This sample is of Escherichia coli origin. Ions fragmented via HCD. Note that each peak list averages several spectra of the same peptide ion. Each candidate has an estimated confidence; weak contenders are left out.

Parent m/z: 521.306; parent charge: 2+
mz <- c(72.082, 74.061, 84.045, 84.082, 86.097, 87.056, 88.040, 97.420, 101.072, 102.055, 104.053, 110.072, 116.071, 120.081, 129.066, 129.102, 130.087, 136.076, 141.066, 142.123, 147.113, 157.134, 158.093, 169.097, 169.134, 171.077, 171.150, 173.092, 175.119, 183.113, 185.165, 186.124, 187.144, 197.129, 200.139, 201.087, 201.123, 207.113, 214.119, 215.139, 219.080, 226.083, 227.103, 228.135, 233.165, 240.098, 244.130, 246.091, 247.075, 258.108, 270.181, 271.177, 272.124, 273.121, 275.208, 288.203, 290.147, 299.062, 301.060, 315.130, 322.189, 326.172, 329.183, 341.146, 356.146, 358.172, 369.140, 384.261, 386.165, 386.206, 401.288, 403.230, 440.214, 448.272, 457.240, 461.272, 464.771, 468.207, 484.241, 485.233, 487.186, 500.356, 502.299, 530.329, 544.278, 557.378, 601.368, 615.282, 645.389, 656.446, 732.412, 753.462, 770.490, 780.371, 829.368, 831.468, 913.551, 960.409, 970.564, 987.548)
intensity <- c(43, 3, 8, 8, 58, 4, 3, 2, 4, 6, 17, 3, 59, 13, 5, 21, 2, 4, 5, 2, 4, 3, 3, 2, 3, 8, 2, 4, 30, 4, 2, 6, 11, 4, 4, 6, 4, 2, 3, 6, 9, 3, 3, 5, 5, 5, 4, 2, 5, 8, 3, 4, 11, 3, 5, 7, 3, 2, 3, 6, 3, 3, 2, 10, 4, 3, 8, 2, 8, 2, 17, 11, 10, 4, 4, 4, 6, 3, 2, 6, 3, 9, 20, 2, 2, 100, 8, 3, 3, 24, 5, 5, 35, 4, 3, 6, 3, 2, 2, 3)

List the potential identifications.
AGE(me)NVGVLLR - confident, 99%

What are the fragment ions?
72.082 imm. V | 86.097 imm. L/I | 87.056 imm. N | 101.072 a2 | 129.066 b2 | 158.093 y1-17 | 173.092 internal GE(me)-28 | 175.119 y1 | 186.124 internal NV-28 | 201.087 internal GE(me) | 214.119 internal NV | 240.098 internal E(me)N-18 | 244.130 a3 | 258.108 internal E(me)N | 270.181 internal GVL | 271.177 y2-17 | 272.124 b3 | 288.203 y2 | 315.130 internal GE(me)N | 358.172 a4 | 369.140 b4-17 | 384.261 y3-17 | 386.165 b4 | 401.288 y3 | 448.272 y8-18^2+ | 457.240 a5 | 468.207 b5-17 | 485.233 b5 | 500.356 y4 | 557.378 y5 | 656.446 y6 | 753.462 y7-17 | 770.490 y7 | 913.551 y8 | 970.564 y9